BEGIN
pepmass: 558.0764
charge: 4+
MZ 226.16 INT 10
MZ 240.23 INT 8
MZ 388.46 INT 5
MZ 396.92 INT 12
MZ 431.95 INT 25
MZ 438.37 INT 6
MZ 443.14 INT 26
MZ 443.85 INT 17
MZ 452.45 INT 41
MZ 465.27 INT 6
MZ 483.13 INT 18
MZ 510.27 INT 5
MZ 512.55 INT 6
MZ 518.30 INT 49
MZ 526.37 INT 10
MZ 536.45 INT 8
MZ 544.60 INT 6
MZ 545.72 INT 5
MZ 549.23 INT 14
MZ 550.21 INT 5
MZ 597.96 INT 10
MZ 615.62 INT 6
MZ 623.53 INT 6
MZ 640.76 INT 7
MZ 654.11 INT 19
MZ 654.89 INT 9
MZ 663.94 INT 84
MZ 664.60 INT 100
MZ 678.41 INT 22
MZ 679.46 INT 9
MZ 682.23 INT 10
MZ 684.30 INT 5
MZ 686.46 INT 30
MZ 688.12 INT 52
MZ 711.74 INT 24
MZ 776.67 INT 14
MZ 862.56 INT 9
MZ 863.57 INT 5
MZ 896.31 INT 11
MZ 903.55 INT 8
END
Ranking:
* PAAAKPAAPQPAAPKPAAPKPGPK, probability 90%
Modified residues: none; Protein: Uncharacterized protein (CHLRE_06g285401v5, A0A2K3DPX1); Precursor neutral mass: 2228.276 Da; Order not fixed by the main ion series: P6-A8, P14-K15, P16-A18, K20-K24
Peak labels: y2-18 = 226.16; b3 = 240.23; b9^2+ = 388.46; y9^2+ = 431.95; y14^3+ = 443.14; b10^2+ = 452.45; y16^3+ or b6-18 = 518.30; y5 = 526.37; y11^2+ = 544.60; y19^3+ = 597.96; y13^2+ = 615.62; y6 = 623.53; y20^3+ = 640.76; y14^2+ = 663.94; b8 = 678.41; b8 M+1 = 679.46; b15^2+ = 684.30; y22^3+ = 688.12; y23^3+ = 711.74; y16^2+ = 776.67; y9 = 862.56; y9 M+1 = 863.57; y19^2+ = 896.31; b10 = 903.55

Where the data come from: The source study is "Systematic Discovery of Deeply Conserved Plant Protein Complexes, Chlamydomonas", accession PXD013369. The sample was sourced from Chlamydomonas reinhardtii. Recorded for this sample: run type: fraction series; strain: UTEX 2337 (cell wall-less); material: whole cells; extract: nuclear extract (CelLytic PN kit); method: size exclusion fractionation (BioSep-SEC-s4000), Orbitrap Fusion; fraction: 34. The proteins were cleaved with trypsin. Fragment masses are of low resolution, good to about 0.5 m/z.